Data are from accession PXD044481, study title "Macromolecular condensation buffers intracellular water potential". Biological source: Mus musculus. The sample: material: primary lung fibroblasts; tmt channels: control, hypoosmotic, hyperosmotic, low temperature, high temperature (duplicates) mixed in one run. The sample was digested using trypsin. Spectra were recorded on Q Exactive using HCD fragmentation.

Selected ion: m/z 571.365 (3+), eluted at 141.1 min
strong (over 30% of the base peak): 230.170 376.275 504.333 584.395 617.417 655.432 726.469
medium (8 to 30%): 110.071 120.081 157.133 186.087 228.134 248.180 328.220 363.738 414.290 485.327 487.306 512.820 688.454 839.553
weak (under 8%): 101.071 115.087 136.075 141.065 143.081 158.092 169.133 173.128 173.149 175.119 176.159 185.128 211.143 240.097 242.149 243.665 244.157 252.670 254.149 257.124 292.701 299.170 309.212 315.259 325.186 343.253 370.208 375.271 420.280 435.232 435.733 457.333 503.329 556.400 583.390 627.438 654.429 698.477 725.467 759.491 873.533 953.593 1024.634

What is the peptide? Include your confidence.
(+229.16)-LAAVAAINAAIQK(+229.16) (99%)

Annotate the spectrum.
immonium Q at 101.071, internal AA-28 at 115.087, internal AA at 143.081, internal AI-28 at 157.133, internal NA-28 at 158.092, internal AI at 185.128, internal NA at 186.087, internal IN at 228.134, tag ion at 230.170, internal IQ at 242.149, y2-17^2+ at 244.157, y2^2+ at 252.670, internal NAA at 257.124, internal AIN at 299.170, y3^2+ at 309.212, a1 at 315.259, b1 at 343.253, internal AAIN at 370.208, y1 at 376.275, b2 at 414.290, a3 at 457.333, b3 at 485.327, y2-17 at 487.306, y2 at 504.333, a4 at 556.400, b4 at 584.395, y3 at 617.417, a5 at 627.438, b5 at 655.432, y4 at 688.454, a6 at 698.477, b6 at 726.469, y5 at 759.491, b7 at 839.553, y6 at 873.533, b8 at 953.593, b9 at 1024.634

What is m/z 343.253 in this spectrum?
The ion b1 accounts for m/z 343.253: the first residue (L), charge 1+.

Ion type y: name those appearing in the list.
y1, y2, y3, y4, y5 and y6.

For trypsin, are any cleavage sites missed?
Count: 0.